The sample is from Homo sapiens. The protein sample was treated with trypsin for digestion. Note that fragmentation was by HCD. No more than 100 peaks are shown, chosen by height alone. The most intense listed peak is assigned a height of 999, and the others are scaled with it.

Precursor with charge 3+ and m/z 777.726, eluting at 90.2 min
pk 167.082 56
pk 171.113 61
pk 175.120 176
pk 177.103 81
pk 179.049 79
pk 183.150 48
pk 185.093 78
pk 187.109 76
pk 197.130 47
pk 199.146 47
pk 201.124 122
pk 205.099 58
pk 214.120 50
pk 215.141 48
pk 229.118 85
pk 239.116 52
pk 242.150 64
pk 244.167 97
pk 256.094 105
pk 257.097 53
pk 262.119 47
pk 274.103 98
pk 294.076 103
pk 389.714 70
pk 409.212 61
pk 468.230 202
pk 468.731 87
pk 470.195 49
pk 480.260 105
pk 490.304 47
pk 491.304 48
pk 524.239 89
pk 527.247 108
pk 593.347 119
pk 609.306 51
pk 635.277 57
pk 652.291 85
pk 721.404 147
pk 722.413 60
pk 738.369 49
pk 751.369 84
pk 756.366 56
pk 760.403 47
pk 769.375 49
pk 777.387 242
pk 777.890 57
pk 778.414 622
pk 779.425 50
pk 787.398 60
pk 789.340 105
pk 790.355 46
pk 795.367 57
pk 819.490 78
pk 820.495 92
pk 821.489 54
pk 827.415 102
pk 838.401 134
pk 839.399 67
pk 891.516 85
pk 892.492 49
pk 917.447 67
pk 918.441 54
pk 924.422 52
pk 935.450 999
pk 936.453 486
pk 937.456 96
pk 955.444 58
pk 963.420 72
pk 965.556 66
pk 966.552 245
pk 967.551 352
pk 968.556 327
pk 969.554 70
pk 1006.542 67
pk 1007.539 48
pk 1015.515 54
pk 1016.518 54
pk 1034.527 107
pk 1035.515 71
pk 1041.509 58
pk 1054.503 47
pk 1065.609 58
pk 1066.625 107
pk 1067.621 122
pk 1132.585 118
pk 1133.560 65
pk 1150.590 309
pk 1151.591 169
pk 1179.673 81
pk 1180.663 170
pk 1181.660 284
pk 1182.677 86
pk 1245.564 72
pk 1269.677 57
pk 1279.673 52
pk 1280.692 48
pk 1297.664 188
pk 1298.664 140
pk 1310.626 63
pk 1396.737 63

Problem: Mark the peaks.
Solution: 409.212 y3, 524.239 y4, 652.291 y5, 751.369 y6, 838.401 y7, 935.450 y8, 468.230 y8++, 1034.527 y9, 239.116 b2, 480.260 b4, 593.347 b5, 721.404 b6, 389.714 b7++, 891.516 b8, 1006.542 b9, 1150.590 b11, 1297.664 b12, 1396.737 b13, 1035.515 b19++, 635.277 y5-NH3, 917.447 y8-H2O, 1016.518 y9-H2O, 1132.585 b11-H2O, 1133.560 b11-NH3, 1269.677 a12, 167.082 int(PS-H2O), 171.113 int(GL), 177.103 int(GF-CO), 185.093 int(PS), 187.109 int(SV), 197.130 int(VP), 201.124 int(LD-CO), 205.099 int(GF), 215.141 int(TL), 229.118 int(LD), 242.150 int(LQ), 527.247 int(PSVQD), 468.731 y8++ isotope, 722.413 b6 isotope, 839.399 y7 isotope, 936.453 y8 isotope, 937.456 y8 2nd isotope, 1007.539 b9 isotope, 1151.591 b11 isotope, 1298.664 b12 isotope

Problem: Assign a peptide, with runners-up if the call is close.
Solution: HTLQLQGLDSGFVPSVQDFDK [99%]

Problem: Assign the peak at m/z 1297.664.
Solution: mz=1297.664; ion=b12; description=the first 12 residues (HTLQLQGLDSGF), charge 1+

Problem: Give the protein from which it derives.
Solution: Oxysterol-binding protein-related protein 9 (OSBPL9, Q96SU4), residues 101 to 121.